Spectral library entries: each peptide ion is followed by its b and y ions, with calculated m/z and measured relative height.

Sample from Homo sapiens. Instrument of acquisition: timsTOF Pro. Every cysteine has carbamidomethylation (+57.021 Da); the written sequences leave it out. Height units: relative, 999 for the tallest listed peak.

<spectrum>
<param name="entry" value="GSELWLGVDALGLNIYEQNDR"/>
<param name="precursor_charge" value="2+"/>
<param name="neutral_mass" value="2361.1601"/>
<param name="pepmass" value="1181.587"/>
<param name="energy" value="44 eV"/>
<mz_array>387.187 404.189 532.247 573.267 661.290 686.351 743.372 824.353 842.441 937.437 957.468 1028.505 1051.480 1141.589 1198.610 1221.586 1311.694 1334.670 1538.821</mz_array>
<intensity_array>666 999 248 322 624 518 201 481 846 243 402 233 264 407 391 465 100 275 122</intensity_array>
<annotation>"b4" "y3" "y4" "b5" "y5" "b6" "b7" "y6" "b8" "y7" "b9" "b10" "y8" "b11" "b12" "y10" "b13" "y11" "b15"</annotation>
</spectrum>

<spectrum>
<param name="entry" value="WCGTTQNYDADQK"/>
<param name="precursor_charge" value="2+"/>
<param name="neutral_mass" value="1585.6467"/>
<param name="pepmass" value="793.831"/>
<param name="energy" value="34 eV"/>
<mz_array>347.117 390.198 505.186 853.369 1240.544</mz_array>
<intensity_array>863 999 669 941 669</intensity_array>
<annotation>"b2" "y3" "b4" "y7" "y11"</annotation>
</spectrum>

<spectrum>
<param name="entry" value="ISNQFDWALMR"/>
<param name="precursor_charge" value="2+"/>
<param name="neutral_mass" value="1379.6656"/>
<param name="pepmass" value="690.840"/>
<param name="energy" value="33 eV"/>
<mz_array>306.159 419.243 443.225 490.281 590.293 676.360 705.320 791.387 891.400 938.455 962.437 1066.514 1180.557 1267.589</mz_array>
<intensity_array>699 503 692 866 999 503 370 866 63 517 349 461 705 307</intensity_array>
<annotation>"y2" "y3" "b4" "y4" "b5" "y5" "b6" "y6" "b7" "y7" "b8" "y8" "y9" "y10"</annotation>
</spectrum>

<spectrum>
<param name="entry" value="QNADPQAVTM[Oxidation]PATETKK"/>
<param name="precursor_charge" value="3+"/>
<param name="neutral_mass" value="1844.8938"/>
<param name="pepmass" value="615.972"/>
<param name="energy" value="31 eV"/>
<mz_array>376.255 387.721 429.173 505.298 511.763 561.297 654.284 709.371 725.321 766.885 774.436 921.471 1022.519 1121.587 1192.624</mz_array>
<intensity_array>368 999 582 401 549 329 439 560 126 384 812 263 198 384 340</intensity_array>
<annotation>"y3" "y7 2+" "b4" "y4" "y9 2+" "y10 2+" "b6" "y13 2+" "b7" "y14 2+" "y7" "y8" "y9" "y10" "y11"</annotation>
</spectrum>

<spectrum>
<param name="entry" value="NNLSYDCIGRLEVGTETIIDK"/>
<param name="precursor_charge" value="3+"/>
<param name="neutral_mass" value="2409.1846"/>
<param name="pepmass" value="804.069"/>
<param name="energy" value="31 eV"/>
<mz_array>229.093 375.224 429.209 653.814 715.896 718.335 772.438 796.380 819.446 852.453 867.330 876.467 909.967 911.425 975.536 991.499 1035.015 1091.557 1193.537</mz_array>
<intensity_array>999 176 380 373 356 239 325 273 207 277 221 232 363 335 173 335 287 207 242</intensity_array>
<annotation>"b2" "y3" "b4" "b11 2+" "y13 2+" "b12 2+" "y14 2+" "b14 2+" "y7" "y15 2+" "b7" "y8" "y16 2+" "b16 2+" "y9" "y17 2+" "y18 2+" "y19 2+" "b10"</annotation>
</spectrum>

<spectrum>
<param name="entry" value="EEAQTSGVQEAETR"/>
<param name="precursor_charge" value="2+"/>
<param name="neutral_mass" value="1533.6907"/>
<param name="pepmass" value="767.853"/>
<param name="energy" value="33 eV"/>
<mz_array>330.130 458.188 476.246 559.236 605.289 646.268 703.289 733.348 802.358 832.416 889.437 976.469 1077.517 1205.576 1276.613</mz_array>
<intensity_array>999 950 999 715 793 186 637 872 989 372 940 803 333 323 196</intensity_array>
<annotation>"b3" "b4" "y4" "b5" "y5" "b6" "b7" "y6" "b8" "y7" "y8" "y9" "y10" "y11" "y12"</annotation>
</spectrum>

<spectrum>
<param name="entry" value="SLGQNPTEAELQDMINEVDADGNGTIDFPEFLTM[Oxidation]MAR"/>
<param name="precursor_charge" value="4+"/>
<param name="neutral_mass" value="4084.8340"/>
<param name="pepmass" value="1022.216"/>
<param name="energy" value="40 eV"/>
<mz_array>556.267 597.299 625.280 629.802 738.364 822.892 827.389 1027.469 1058.969 1108.504 1111.527 1140.553 1258.596</mz_array>
<intensity_array>999 447 650 439 89 658 171 284 414 73 300 171 641</intensity_array>
<annotation>"y9 2+" "b6" "y5" "y10 2+" "y6" "y14 2+" "b8" "b10" "y19 2+" "y20 2+" "y9" "b11" "y10"</annotation>
</spectrum>

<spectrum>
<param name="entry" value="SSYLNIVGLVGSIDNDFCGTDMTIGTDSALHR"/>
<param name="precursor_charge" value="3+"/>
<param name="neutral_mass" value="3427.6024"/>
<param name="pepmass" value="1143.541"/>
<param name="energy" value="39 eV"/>
<mz_array>338.135 451.219 678.346 737.851 777.414 834.436 1046.588 1063.449 1070.559 1163.507 1190.642 1192.018</mz_array>
<intensity_array>724 442 999 579 488 435 389 534 175 69 305 351</intensity_array>
<annotation>"b3" "b4" "b6" "y14 2+" "b7" "b8" "b10" "y19 2+" "y10" "y21 2+" "b12" "y22 2+"</annotation>
</spectrum>

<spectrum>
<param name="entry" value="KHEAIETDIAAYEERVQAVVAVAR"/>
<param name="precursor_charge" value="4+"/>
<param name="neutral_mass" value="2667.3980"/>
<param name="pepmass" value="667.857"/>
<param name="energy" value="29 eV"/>
<mz_array>258.169 395.204 416.262 462.725 466.241 515.330 519.267 554.785 579.325 590.304 599.357 614.398 663.878 708.367 736.357 745.410 780.928 809.415 816.447 872.989 924.442 1037.526 1179.600</mz_array>
<intensity_array>542 372 312 680 159 471 287 351 198 113 510 209 475 315 400 369 999 305 864 305 372 227 138</intensity_array>
<annotation>"y5 2+" "b3" "y4" "b8 2+" "b4" "y5" "b9 2+" "b10 2+" "b5" "b11 2+" "y11 2+" "y6" "y12 2+" "b6" "b13 2+" "y13 2+" "y14 2+" "b7" "y15 2+" "y16 2+" "b8" "b9" "b11"</annotation>
</spectrum>

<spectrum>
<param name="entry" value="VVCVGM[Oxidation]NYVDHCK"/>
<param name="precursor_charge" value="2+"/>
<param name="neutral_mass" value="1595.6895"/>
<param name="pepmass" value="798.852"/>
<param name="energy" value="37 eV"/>
<mz_array>307.143 359.175 515.265 559.229 658.298 935.404 1139.461 1238.529</mz_array>
<intensity_array>678 443 652 999 460 504 235 695</intensity_array>
<annotation>"y2" "b3" "b5" "y4" "y5" "y7" "y9" "y10"</annotation>
</spectrum>

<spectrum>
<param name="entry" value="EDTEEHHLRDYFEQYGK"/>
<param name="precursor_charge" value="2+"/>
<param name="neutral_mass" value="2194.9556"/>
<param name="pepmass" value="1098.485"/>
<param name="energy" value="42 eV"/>
<mz_array>346.124 367.198 495.256 604.210 624.299 741.269 771.367 878.328 991.412</mz_array>
<intensity_array>999 723 788 269 58 493 250 608 685</intensity_array>
<annotation>"b3" "y3" "y4" "b5" "y5" "b6" "y6" "b7" "b8"</annotation>
</spectrum>